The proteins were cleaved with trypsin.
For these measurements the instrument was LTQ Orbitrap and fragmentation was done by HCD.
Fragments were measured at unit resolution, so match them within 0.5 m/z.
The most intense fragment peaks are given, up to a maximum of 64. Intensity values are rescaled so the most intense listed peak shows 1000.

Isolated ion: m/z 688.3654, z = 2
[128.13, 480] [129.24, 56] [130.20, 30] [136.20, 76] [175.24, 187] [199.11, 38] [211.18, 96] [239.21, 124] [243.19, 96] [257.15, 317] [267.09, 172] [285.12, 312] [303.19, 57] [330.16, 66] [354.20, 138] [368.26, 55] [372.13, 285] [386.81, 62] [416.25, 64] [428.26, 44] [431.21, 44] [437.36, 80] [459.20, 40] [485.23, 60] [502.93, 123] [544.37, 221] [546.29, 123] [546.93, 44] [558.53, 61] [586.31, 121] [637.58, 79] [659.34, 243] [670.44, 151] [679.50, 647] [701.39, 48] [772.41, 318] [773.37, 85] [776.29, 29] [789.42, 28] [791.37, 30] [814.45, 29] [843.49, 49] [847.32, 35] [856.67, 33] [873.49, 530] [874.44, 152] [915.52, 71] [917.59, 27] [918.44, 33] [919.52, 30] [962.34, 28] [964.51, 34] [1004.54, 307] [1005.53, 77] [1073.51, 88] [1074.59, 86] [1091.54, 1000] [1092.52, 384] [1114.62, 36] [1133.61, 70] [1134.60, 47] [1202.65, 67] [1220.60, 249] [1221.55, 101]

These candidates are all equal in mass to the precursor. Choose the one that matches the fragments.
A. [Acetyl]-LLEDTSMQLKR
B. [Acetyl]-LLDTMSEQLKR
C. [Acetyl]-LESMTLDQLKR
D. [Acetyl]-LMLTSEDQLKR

Chosen: C ([Acetyl]-LESMTLDQLKR).

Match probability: 0.85
Marked peaks: 175.24 -> y1 | 303.19 -> y2 | 416.25 -> y3 | 544.37 -> y4 | 659.34 -> y5 | 330.16 -> y5^2 | 772.41 -> y6 | 386.81 -> y6^2 | 873.49 -> y7 | 437.36 -> y7^2 | 1004.54 -> y8 | 502.93 -> y8^2 | 1091.54 -> y9 | 546.29 -> y9^2 | 1220.60 -> y10 | 285.12 -> b2 | 372.13 -> b3 | 1073.51 -> b9 | 428.26 -> y7-H2O^2 | 1202.65 -> y10-H2O | 267.09 -> b2-H2O | 354.20 -> b3-H2O | 485.23 -> b4-H2O | 586.31 -> b5-H2O | 814.45 -> b7-H2O | 128.13 -> a1 | 257.15 -> a2 | 679.50 -> precursor-H2O^2 | 773.37 -> y6 13C | 874.44 -> y7 13C | 1005.53 -> y8 13C | 1092.52 -> y9 13C | 1221.55 -> y10 13C